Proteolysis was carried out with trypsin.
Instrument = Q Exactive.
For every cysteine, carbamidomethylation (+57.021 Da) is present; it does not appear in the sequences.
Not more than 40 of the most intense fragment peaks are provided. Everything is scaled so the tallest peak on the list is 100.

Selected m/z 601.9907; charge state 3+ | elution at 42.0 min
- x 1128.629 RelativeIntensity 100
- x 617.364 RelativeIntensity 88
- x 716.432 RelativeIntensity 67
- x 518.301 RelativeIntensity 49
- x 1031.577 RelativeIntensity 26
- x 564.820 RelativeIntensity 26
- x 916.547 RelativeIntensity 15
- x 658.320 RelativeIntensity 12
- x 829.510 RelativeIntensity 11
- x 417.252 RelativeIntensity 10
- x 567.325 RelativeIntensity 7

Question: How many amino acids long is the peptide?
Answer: 17 residues in total.

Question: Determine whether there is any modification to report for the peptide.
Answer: No, none.

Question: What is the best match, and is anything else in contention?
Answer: GDVAFSVPDSLVVTLER (99%)

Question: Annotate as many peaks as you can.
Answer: 417.25 -> y3, 518.30 -> y4, 617.36 -> y5, 716.43 -> y6, 829.51 -> y7, 916.55 -> y8, 1031.58 -> y9, 1128.63 -> y10, 564.82 -> y10^2, 658.32 -> b7-H2O